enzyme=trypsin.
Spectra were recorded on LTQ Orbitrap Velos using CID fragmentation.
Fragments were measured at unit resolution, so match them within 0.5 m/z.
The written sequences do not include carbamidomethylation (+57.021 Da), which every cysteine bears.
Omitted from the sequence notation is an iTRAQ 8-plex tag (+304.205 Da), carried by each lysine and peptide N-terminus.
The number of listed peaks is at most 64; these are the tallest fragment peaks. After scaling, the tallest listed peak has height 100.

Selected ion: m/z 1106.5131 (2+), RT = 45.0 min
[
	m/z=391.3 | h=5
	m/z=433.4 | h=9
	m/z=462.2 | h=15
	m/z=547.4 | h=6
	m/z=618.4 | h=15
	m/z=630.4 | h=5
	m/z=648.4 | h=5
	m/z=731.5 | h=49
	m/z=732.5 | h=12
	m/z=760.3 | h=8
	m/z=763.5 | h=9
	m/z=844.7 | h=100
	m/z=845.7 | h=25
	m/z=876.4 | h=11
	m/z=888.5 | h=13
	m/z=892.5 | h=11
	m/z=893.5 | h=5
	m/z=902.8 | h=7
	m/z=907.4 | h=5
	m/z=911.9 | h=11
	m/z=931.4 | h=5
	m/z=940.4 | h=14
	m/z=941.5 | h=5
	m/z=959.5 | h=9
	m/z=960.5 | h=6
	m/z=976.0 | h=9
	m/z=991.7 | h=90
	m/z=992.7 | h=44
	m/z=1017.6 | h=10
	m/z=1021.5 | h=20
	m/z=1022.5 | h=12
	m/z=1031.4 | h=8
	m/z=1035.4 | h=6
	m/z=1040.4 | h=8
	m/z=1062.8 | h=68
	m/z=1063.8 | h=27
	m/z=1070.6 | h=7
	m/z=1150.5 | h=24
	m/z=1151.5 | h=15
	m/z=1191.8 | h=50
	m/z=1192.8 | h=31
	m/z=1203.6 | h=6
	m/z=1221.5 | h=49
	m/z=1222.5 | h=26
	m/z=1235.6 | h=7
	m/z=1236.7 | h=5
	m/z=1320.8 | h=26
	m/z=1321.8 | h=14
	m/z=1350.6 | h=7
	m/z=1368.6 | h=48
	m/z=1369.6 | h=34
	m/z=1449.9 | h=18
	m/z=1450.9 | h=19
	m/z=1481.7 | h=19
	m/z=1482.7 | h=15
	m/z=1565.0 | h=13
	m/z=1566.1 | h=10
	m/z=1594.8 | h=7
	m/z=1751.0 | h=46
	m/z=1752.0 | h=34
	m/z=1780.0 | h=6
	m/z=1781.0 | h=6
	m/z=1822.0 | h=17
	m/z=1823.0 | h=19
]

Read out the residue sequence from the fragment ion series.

The neutral mass is 2211.012 Da for the 2+ precursor at m/z 1106.5131.

y ladder as read from the C-terminus, with water plus a proton (19.018) as the base:
y? 391.3: +372.3 = perhaps W + W
y? 462.2: +70.9 = A
y? 648.4: +186.2 = possibly W, or A + D, or E + G, or S + V
y? 763.5: +115.1 = D
y? 892.5: +129.0 = E
y? 1021.5: +129.0 = E
y? 1150.5: +129.0 = E
y? 1221.5: +71.0 = A
y? 1368.6: +147.1 = F
y? 1481.7: +113.1 = L/I
y? 1594.8: +113.1 = L/I
y? 1780.0: +185.2 = possibly A + N, or G + Q
Going from the last y ion to the whole peptide (MH+): 432.0 = Q with the terminal +304.21

The b ladder begins at 1.007 (a proton) and is read from the N-terminus:
b1 433.4: +432.4 = Q with the terminal +304.21
b2 547.4: +114.0 = N
b3 618.4: +71.0 = A
b4 731.5: +113.1 = L/I
b5 844.7: +113.2 = L/I
b6 991.7: +147.0 = F
b7 1062.8: +71.1 = A
b8 1191.8: +129.0 = E
b9 1320.8: +129.0 = E
b10 1449.9: +129.1 = E
b11 1565.0: +115.1 = D
b? 1751.0: +186.0 = possibly W, or A + D, or E + G, or S + V
b? 1822.0: +71.0 = A
Interval from the last b ion to the full peptide (MH+ less H2O): 372.0 = perhaps W + W

Putting the steps together: QNALLFAEEED[186.0]A[372.3]. This is not a full sequence. L = Leu or Ile.

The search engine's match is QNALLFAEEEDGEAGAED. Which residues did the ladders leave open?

- GE: calculated 186.064, observed 186.0
- GAED: calculated 372.128, observed 372.3
The peptide's calculated mass is 2211.012 Da.

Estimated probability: 99%
Interpreted peaks: 391.3 -> y4 | 462.2 -> y5 | 648.4 -> y7 | 763.5 -> y8 | 892.5 -> y9 | 1021.5 -> y10 | 1150.5 -> y11 | 1221.5 -> y12 | 1368.6 -> y13 | 1481.7 -> y14 | 1594.8 -> y15 | 1780.0 -> y17 | 433.4 -> b1 | 547.4 -> b2 | 618.4 -> b3 | 731.5 -> b4 | 844.7 -> b5 | 991.7 -> b6 | 1062.8 -> b7 | 1191.8 -> b8 | 1320.8 -> b9 | 1449.9 -> b10 | 1565.0 -> b11 | 1751.0 -> b13 | 1822.0 -> b14 | 630.4 -> y7-H2O | 1203.6 -> y12-H2O | 1350.6 -> y13-H2O | 732.5 -> b4 iso1 | 845.7 -> b5 iso1 | 893.5 -> y9 iso1 | 992.7 -> b6 iso1 | 1022.5 -> y10 iso1 | 1063.8 -> b7 iso1 | 1151.5 -> y11 iso1 | 1192.8 -> b8 iso1 | 1222.5 -> y12 iso1 | 1321.8 -> b9 iso1 | 1369.6 -> y13 iso1 | 1450.9 -> b10 iso1 | 1482.7 -> y14 iso1 | 1566.1 -> b11 iso1 | 1752.0 -> b13 iso1 | 1781.0 -> y17 iso1 | 1823.0 -> b14 iso1